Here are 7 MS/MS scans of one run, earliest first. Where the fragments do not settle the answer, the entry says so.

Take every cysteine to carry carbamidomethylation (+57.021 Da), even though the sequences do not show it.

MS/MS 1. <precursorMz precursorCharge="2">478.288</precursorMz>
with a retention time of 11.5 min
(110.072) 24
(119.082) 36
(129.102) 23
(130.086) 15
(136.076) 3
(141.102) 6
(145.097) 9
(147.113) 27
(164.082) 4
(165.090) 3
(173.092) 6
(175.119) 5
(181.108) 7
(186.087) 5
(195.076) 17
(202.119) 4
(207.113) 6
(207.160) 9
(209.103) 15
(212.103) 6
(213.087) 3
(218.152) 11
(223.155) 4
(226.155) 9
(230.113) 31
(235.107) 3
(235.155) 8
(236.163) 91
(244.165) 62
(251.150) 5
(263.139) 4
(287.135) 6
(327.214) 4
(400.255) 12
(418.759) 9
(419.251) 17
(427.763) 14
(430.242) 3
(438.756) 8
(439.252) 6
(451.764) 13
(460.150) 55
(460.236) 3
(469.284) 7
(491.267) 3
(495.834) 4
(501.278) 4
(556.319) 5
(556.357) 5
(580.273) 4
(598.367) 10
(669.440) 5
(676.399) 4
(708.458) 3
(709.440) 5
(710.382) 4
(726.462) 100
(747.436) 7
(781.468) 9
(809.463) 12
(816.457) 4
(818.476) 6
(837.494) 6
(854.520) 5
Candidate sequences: not identified

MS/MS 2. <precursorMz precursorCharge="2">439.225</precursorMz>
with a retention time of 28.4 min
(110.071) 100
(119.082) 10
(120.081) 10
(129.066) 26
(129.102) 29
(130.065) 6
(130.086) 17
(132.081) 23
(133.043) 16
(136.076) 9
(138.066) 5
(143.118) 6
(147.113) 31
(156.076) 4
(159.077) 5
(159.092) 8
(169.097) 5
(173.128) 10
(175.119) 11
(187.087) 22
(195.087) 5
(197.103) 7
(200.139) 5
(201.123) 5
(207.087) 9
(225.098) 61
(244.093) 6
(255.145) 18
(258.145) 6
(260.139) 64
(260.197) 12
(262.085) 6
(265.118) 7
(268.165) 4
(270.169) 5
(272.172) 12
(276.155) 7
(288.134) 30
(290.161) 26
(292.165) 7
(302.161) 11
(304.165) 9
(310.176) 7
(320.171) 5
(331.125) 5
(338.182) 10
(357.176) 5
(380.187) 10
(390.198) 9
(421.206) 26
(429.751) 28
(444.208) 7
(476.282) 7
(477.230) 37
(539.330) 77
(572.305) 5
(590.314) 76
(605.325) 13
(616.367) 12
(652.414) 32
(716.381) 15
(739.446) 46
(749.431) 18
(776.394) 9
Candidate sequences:
* TWISNEK | 98%
PTMs: none
Bond coverage: 6 of 6
Residues the ladder does not order: none
Identified fragments: 147.113: y1, 276.155: y2, 390.198: y3, 477.230: y4, 590.314: y5, 776.394: y6, 288.134: b2, 129.102: y1-H2O, 130.086: y1-NH3, 258.145: y2-H2O, 572.305: y5-H2O, 380.187: y6-NH3^2, 260.139: a2, 331.125: int. SNE, 444.208: int. ISNE, 159.092: Imm-W
Probably mixed in: HSLPAVPR (2+), giving 175.119: y1, 225.098: b2, 272.172: y2, 338.182: b3, 539.330: y5, 652.414: y6, 739.446: y7

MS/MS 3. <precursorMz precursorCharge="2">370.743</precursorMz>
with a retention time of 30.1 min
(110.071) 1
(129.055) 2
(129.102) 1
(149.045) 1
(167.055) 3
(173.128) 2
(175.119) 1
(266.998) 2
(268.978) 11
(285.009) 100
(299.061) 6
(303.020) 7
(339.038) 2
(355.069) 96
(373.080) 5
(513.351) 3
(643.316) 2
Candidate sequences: not identified

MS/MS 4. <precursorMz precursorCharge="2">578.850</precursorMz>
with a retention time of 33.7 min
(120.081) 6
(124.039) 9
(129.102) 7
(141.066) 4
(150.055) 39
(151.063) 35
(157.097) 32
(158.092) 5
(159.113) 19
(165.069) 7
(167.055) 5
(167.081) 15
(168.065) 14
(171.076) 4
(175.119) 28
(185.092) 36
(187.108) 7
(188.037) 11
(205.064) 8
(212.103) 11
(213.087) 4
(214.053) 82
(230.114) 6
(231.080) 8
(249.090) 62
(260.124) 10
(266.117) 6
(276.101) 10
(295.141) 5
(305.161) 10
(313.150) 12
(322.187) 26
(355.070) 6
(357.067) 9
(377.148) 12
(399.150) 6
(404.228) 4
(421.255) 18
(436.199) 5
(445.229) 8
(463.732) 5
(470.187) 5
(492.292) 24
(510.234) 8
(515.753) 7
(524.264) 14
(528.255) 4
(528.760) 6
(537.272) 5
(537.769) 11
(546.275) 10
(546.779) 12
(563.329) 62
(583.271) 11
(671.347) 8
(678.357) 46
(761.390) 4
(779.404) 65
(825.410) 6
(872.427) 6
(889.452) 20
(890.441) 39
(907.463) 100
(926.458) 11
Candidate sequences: no confident match

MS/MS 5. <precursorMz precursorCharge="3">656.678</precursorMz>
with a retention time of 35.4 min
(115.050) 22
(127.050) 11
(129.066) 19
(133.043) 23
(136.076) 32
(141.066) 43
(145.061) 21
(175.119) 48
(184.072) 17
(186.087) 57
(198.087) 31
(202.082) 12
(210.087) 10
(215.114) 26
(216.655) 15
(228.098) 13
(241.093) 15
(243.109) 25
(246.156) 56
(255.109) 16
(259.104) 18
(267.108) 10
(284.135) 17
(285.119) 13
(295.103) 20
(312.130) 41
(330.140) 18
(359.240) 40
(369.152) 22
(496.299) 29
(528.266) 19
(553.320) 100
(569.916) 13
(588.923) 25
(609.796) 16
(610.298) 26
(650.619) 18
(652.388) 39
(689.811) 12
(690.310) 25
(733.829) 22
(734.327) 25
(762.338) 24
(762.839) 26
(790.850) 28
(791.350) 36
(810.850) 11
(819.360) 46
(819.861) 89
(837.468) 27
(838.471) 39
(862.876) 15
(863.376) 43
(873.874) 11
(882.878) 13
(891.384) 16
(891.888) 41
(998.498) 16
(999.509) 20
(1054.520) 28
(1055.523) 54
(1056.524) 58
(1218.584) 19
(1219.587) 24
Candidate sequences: no peptide assigned
Some peaks fit a peptide that may have been co-isolated: GGAGSGGGSCYGCGQVGHLAR (3+), giving 115.050: b2, 175.119: y1, 186.087: b3, 243.109: b4, 246.156: y2, 330.140: b5, 359.240: y3, 496.299: y4, 553.320: y5, 652.388: y6, 837.468: y8, 1054.520: y10

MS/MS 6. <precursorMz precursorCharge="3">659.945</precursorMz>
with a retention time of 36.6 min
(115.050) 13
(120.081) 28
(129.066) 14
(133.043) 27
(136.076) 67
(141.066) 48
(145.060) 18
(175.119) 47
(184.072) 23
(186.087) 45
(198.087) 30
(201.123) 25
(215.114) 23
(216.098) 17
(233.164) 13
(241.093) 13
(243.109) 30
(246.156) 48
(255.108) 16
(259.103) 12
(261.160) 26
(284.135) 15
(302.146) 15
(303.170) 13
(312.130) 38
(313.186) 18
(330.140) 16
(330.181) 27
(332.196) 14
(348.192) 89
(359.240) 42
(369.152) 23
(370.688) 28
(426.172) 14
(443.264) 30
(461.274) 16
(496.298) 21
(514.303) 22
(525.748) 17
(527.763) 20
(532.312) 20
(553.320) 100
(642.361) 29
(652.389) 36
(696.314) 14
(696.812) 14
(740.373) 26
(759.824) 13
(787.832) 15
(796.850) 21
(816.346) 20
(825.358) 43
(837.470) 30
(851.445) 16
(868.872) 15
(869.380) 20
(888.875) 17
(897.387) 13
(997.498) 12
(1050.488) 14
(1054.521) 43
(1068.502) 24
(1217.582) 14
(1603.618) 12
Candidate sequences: unidentified

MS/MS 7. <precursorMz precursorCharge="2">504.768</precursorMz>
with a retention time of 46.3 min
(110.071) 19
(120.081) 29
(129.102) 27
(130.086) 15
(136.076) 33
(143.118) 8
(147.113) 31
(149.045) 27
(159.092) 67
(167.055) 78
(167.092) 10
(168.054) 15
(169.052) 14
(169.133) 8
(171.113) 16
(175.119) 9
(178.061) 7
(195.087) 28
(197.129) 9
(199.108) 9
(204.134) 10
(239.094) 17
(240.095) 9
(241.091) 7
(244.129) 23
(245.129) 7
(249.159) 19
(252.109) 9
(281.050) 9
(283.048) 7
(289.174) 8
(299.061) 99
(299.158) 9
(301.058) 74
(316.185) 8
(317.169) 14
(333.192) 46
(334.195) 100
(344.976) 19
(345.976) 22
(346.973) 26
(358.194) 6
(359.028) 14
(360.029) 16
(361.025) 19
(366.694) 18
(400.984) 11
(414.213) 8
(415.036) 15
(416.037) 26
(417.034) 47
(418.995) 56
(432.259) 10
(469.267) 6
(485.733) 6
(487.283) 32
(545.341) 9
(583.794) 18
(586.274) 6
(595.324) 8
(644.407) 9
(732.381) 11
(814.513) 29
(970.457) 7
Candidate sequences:
* YIHYWVK | 60%
* something else | 40%
Identified fragments: 147.113: y1, 432.259: y3, 595.324: y4, 732.381: y5, 366.694: y5^2, 414.213: b3, 129.102: y1-H2O, 130.086: y1-NH3, 249.159: a2, 110.071: Imm-H, 136.076: Imm-Y, 159.092: Imm-W

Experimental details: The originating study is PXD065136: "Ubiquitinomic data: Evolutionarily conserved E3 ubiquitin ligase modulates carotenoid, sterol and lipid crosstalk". Organism of origin: Phaffia rhodozyma. The digestion used trypsin. Recorded with HCD fragmentation (instrument: Q Exactive HF-X).